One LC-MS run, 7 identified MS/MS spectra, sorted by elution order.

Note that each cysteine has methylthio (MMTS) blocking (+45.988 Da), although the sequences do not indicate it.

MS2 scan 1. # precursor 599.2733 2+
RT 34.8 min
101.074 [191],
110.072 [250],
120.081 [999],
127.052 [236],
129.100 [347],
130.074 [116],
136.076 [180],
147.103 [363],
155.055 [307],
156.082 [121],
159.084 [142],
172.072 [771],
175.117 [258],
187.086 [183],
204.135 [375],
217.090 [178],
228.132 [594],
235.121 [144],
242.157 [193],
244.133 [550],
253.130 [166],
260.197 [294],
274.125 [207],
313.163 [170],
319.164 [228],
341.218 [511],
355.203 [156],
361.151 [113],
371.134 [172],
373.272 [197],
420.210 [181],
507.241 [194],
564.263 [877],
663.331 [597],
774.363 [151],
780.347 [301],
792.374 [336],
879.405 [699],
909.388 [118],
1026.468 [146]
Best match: GNFSEVGSTDGK
ID confidence: confident, 99%
Monoisotopic mass: 1196.5309 Da; Matched intensity: 47%; Residues whose order the peaks leave open: G1-N2, G11-K12
Marked peaks:
101.074 [191] [unassigned],
110.072 [250] [unassigned],
120.081 [999] [imm(F)],
127.052 [236] [unassigned],
129.100 [347] [unassigned],
130.074 [116] [unassigned],
136.076 [180] [unassigned],
147.103 [363] [unassigned],
155.055 [307] [unassigned],
156.082 [121] [unassigned],
159.084 [142] [unassigned],
172.072 [771] [b(2)],
175.117 [258] [unassigned],
187.086 [183] [unassigned],
204.135 [375] [y(2)],
217.090 [178] [unassigned],
228.132 [594] [unassigned],
235.121 [144] [unassigned],
242.157 [193] [unassigned],
244.133 [550] [unassigned],
253.130 [166] [unassigned],
260.197 [294] [unassigned],
274.125 [207] [y(6)-17^2],
313.163 [170] [unassigned],
319.164 [228] [y(3)],
341.218 [511] [unassigned],
355.203 [156] [unassigned],
361.151 [113] [unassigned],
371.134 [172] [unassigned],
373.272 [197] [unassigned],
420.210 [181] [y(4)],
507.241 [194] [y(5)],
564.263 [877] [y(6)],
663.331 [597] [y(7)],
774.363 [151] [y(8)-18],
780.347 [301] [unassigned],
792.374 [336] [y(8)],
879.405 [699] [y(9)],
909.388 [118] [unassigned],
1026.468 [146] [y(10)]

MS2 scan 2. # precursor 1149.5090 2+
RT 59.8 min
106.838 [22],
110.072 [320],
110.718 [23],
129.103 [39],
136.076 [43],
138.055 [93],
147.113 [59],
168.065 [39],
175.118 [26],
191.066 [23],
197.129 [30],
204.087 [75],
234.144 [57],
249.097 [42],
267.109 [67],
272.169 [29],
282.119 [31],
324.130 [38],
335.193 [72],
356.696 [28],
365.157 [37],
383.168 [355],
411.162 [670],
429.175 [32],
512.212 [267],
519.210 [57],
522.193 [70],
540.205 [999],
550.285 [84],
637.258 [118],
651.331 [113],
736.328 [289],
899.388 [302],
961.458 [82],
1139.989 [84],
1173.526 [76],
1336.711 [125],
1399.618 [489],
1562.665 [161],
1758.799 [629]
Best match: [Acetyl]-SSGHEPVYPEYETETSQTSK
ID confidence: confident, 99%
Monoisotopic mass: 2296.9972 Da; Matched intensity: 86%; Protein: HIG1 hypoxia inducible domain family member 1C (HIGD1C, A0A8V1AA24); Residues whose order the peaks leave open: S1-H4, P9-E10, Y11-E14, S16-Q17
Marked peaks:
106.838 [22] [unassigned],
110.072 [320] [imm(H)],
110.718 [23] [unassigned],
129.103 [39] [y(1)-18],
136.076 [43] [imm(Y)],
138.055 [93] [unassigned],
147.113 [59] [y(1)],
168.065 [39] [unassigned],
175.118 [26] [unassigned],
191.066 [23] [unassigned],
197.129 [30] [int(PV)],
204.087 [75] [unassigned],
234.144 [57] [y(2)],
249.097 [42] [int(HE-18)],
267.109 [67] [int(HE)],
272.169 [29] [unassigned],
282.119 [31] [int(SGH)],
324.130 [38] [int(GHE)],
335.193 [72] [y(3)],
356.696 [28] [unassigned],
365.157 [37] [unassigned],
383.168 [355] [a(4)],
411.162 [670] [b(4)],
429.175 [32] [unassigned],
512.212 [267] [a(5)],
519.210 [57] [int(PEYE)],
522.193 [70] [b(5)-18],
540.205 [999] [b(5)],
550.285 [84] [y(5)],
637.258 [118] [b(6)],
651.331 [113] [y(6)],
736.328 [289] [b(7)],
899.388 [302] [b(8)],
961.458 [82] [unassigned],
1139.989 [84] [unassigned],
1173.526 [76] [y(10)],
1336.711 [125] [unassigned],
1399.618 [489] [y(12)],
1562.665 [161] [unassigned],
1758.799 [629] [y(15)]

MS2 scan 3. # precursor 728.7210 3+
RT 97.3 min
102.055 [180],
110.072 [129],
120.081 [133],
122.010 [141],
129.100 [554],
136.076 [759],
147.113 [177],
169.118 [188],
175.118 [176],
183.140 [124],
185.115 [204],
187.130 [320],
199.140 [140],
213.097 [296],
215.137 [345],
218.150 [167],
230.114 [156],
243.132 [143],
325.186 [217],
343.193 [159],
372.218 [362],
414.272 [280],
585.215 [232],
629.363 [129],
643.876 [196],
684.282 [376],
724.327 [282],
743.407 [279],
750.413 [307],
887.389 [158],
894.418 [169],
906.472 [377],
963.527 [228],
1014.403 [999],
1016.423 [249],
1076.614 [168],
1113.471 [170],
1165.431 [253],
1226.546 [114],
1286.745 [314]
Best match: LTPDEGGEVPILNVSYKPQK
ID confidence: fairly confident, 90%
Monoisotopic mass: 2183.1474 Da; Matched intensity: 32%; Residues whose order the peaks leave open: L1-T2, P3-V9, P10-I11, N13-V14, S15-K17, P18-Q19
Marked peaks:
102.055 [180] [imm(E)],
110.072 [129] [unassigned],
120.081 [133] [unassigned],
122.010 [141] [unassigned],
129.100 [554] [unassigned],
136.076 [759] [imm(Y)],
147.113 [177] [y(1)],
169.118 [188] [unassigned],
175.118 [176] [unassigned],
183.140 [124] [unassigned],
185.115 [204] [unassigned],
187.130 [320] [unassigned],
199.140 [140] [unassigned],
213.097 [296] [unassigned],
215.137 [345] [b(2)],
218.150 [167] [unassigned],
230.114 [156] [unassigned],
243.132 [143] [unassigned],
325.186 [217] [unassigned],
343.193 [159] [unassigned],
372.218 [362] [y(3)],
414.272 [280] [unassigned],
585.215 [232] [int(PDEGGE)],
629.363 [129] [unassigned],
643.876 [196] [y(11)^2],
684.282 [376] [unassigned],
724.327 [282] [unassigned],
743.407 [279] [unassigned],
750.413 [307] [y(6)],
887.389 [158] [unassigned],
894.418 [169] [unassigned],
906.472 [377] [unassigned],
963.527 [228] [y(8)],
1014.403 [999] [unassigned],
1016.423 [249] [unassigned],
1076.614 [168] [y(9)],
1113.471 [170] [unassigned],
1165.431 [253] [unassigned],
1226.546 [114] [unassigned],
1286.745 [314] [y(11)]
Likely interfering peptide: VEDHSGVYECIYNTNPVAK, 3+, precursor 728.66. Ions: y(2) 218.150, y(4) 414.272, y(6) 629.363, b(7) 724.327, y(7) 743.407, b(8) 887.389, y(8) 906.472, b(10) 1165.431

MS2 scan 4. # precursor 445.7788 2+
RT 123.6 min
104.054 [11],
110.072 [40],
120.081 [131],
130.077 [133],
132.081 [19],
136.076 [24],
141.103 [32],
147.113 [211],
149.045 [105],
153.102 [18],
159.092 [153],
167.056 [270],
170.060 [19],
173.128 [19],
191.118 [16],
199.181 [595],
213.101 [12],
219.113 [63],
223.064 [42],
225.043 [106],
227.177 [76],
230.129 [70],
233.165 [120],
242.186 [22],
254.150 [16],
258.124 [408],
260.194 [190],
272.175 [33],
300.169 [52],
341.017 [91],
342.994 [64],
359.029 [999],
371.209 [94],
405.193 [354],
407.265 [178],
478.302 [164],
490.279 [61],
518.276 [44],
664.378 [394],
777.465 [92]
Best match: IIWAFIK
ID confidence: confident, 99%
Monoisotopic mass: 889.5426 Da; Matched intensity: 49%; Residues whose order the peaks leave open: none
Marked peaks:
104.054 [11] [unassigned],
110.072 [40] [unassigned],
120.081 [131] [imm(F)],
130.077 [133] [unassigned],
132.081 [19] [unassigned],
136.076 [24] [unassigned],
141.103 [32] [unassigned],
147.113 [211] [y(1)],
149.045 [105] [unassigned],
153.102 [18] [unassigned],
159.092 [153] [imm(W)],
167.056 [270] [unassigned],
170.060 [19] [unassigned],
173.128 [19] [unassigned],
191.118 [16] [unassigned],
199.181 [595] [a(2)],
213.101 [12] [unassigned],
219.113 [63] [unassigned],
223.064 [42] [unassigned],
225.043 [106] [unassigned],
227.177 [76] [b(2)],
230.129 [70] [unassigned],
233.165 [120] [unassigned],
242.186 [22] [y(2)-18],
254.150 [16] [unassigned],
258.124 [408] [unassigned],
260.194 [190] [y(2)],
272.175 [33] [unassigned],
300.169 [52] [unassigned],
341.017 [91] [unassigned],
342.994 [64] [unassigned],
359.029 [999] [unassigned],
371.209 [94] [int(IWA)],
405.193 [354] [int(WAF)],
407.265 [178] [y(3)],
478.302 [164] [y(4)],
490.279 [61] [unassigned],
518.276 [44] [int(IWAF)],
664.378 [394] [y(5)],
777.465 [92] [y(6)]

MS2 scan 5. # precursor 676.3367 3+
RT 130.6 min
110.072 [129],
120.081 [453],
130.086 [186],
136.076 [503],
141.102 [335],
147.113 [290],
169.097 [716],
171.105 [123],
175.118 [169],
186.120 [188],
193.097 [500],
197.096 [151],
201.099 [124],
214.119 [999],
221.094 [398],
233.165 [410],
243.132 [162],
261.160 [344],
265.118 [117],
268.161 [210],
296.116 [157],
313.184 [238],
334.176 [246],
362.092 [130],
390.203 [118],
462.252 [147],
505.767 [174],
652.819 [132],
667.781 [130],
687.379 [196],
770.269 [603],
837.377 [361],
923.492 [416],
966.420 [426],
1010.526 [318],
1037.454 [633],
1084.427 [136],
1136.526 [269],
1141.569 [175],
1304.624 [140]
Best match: GYIFLEYMSPSHAVDAVK
ID confidence: fairly confident, 90%
Monoisotopic mass: 2025.9870 Da; Matched intensity: 37%; Protein: Eukaryotic translation initiation factor 3 subunit B (EIF3B, A0A8V0ZC55); Residues whose order the peaks leave open: G1-Y2, F4-E6, P10-V17
Marked peaks:
110.072 [129] [imm(H)],
120.081 [453] [imm(F)],
130.086 [186] [y(1)-17],
136.076 [503] [imm(Y)],
141.102 [335] [unassigned],
147.113 [290] [y(1)],
169.097 [716] [unassigned],
171.105 [123] [unassigned],
175.118 [169] [unassigned],
186.120 [188] [unassigned],
193.097 [500] [a(2)],
197.096 [151] [unassigned],
201.099 [124] [unassigned],
214.119 [999] [unassigned],
221.094 [398] [b(2)],
233.165 [410] [unassigned],
243.132 [162] [unassigned],
261.160 [344] [unassigned],
265.118 [117] [unassigned],
268.161 [210] [unassigned],
296.116 [157] [unassigned],
313.184 [238] [unassigned],
334.176 [246] [b(3)],
362.092 [130] [unassigned],
390.203 [118] [int(FLE)],
462.252 [147] [y(9)^2],
505.767 [174] [y(10)^2],
652.819 [132] [y(12)^2],
667.781 [130] [unassigned],
687.379 [196] [unassigned],
770.269 [603] [unassigned],
837.377 [361] [unassigned],
923.492 [416] [y(9)],
966.420 [426] [unassigned],
1010.526 [318] [y(10)],
1037.454 [633] [unassigned],
1084.427 [136] [unassigned],
1136.526 [269] [unassigned],
1141.569 [175] [y(11)],
1304.624 [140] [y(12)]

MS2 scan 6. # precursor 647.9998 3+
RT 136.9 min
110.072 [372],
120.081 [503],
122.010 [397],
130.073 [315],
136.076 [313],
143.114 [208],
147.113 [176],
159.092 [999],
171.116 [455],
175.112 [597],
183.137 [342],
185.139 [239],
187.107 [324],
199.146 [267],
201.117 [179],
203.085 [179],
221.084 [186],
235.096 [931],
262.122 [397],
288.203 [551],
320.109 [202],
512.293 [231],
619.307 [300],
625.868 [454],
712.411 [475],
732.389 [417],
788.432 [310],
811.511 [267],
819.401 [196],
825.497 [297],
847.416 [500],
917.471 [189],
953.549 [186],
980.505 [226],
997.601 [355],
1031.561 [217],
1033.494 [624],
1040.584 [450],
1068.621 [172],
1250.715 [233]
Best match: LGCVSADPLSQLSLSIHR
ID confidence: fairly confident, 90%
Monoisotopic mass: 1940.9812 Da; Matched intensity: 24%; Protein: Syntrophin beta 1 (SNTB1, Q5ZKZ8); Residues whose order the peaks leave open: L1-G2, V4-D7, P8-L9, S13-L14, S15-R18
Marked peaks:
110.072 [372] [imm(H)],
120.081 [503] [unassigned],
122.010 [397] [unassigned],
130.073 [315] [unassigned],
136.076 [313] [unassigned],
143.114 [208] [unassigned],
147.113 [176] [unassigned],
159.092 [999] [unassigned],
171.116 [455] [b(2)],
175.112 [597] [unassigned],
183.137 [342] [unassigned],
185.139 [239] [unassigned],
187.107 [324] [unassigned],
199.146 [267] [unassigned],
201.117 [179] [unassigned],
203.085 [179] [unassigned],
221.084 [186] [unassigned],
235.096 [931] [unassigned],
262.122 [397] [unassigned],
288.203 [551] [unassigned],
320.109 [202] [b(3)],
512.293 [231] [y(4)],
619.307 [300] [unassigned],
625.868 [454] [y(11)^2],
712.411 [475] [y(6)],
732.389 [417] [unassigned],
788.432 [310] [unassigned],
811.511 [267] [unassigned],
819.401 [196] [unassigned],
825.497 [297] [y(7)],
847.416 [500] [unassigned],
917.471 [189] [unassigned],
953.549 [186] [y(8)],
980.505 [226] [unassigned],
997.601 [355] [unassigned],
1031.561 [217] [unassigned],
1033.494 [624] [unassigned],
1040.584 [450] [y(9)],
1068.621 [172] [unassigned],
1250.715 [233] [y(11)]
Likely interfering peptide: CIWDLTDDIR, 2+, precursor 648.29. Ions: y(2) 288.203, y(5) 619.307, y(6) 732.389, y(7) 847.416, y(8) 1033.494

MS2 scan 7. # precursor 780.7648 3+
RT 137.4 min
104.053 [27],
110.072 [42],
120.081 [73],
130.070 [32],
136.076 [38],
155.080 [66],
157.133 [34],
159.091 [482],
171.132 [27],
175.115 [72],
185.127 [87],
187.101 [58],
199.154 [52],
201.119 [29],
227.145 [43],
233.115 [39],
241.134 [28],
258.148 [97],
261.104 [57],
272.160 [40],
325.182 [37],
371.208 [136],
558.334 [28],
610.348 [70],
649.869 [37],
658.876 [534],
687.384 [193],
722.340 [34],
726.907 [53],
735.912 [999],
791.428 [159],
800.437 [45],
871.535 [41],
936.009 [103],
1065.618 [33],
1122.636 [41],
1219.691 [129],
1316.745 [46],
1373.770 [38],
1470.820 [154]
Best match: LAWVSALEPGPPGGHTLVQALAR
ID confidence: confident, 99%
Monoisotopic mass: 2339.2750 Da; Matched intensity: 83%; Protein: FIST C-domain domain-containing protein (RCJMB04_6j20, Q5ZLD9); Residues whose order the peaks leave open: L1-A2, S5-L7, G14-H15, T16-V18, Q19-R23
Marked peaks:
104.053 [27] [unassigned],
110.072 [42] [imm(H)],
120.081 [73] [unassigned],
130.070 [32] [unassigned],
136.076 [38] [unassigned],
155.080 [66] [int(PG)],
157.133 [34] [a(2)],
159.091 [482] [imm(W)],
171.132 [27] [unassigned],
175.115 [72] [unassigned],
185.127 [87] [b(2)],
187.101 [58] [unassigned],
199.154 [52] [unassigned],
201.119 [29] [unassigned],
227.145 [43] [unassigned],
233.115 [39] [unassigned],
241.134 [28] [unassigned],
258.148 [97] [unassigned],
261.104 [57] [unassigned],
272.160 [40] [int(SAL)],
325.182 [37] [unassigned],
371.208 [136] [b(3)],
558.334 [28] [y(5)],
610.348 [70] [y(12)^2],
649.869 [37] [y(13)-18^2],
658.876 [534] [y(13)^2],
687.384 [193] [y(14)^2],
722.340 [34] [unassigned],
726.907 [53] [y(15)-18^2],
735.912 [999] [y(15)^2],
791.428 [159] [y(16)-18^2],
800.437 [45] [y(16)^2],
871.535 [41] [y(8)],
936.009 [103] [y(19)^2],
1065.618 [33] [y(10)],
1122.636 [41] [y(11)],
1219.691 [129] [y(12)],
1316.745 [46] [y(13)],
1373.770 [38] [y(14)],
1470.820 [154] [y(15)]

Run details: Sampled organism(s): Gallus gallus. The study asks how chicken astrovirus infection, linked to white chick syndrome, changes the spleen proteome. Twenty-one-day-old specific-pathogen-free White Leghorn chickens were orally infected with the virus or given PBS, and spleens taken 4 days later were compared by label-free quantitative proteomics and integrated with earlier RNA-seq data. The sample: strain: specific-pathogen-free White Leghorn; material: spleen; time: 4 days post-infection. Digested with trypsin. The instrument used was Q Exactive.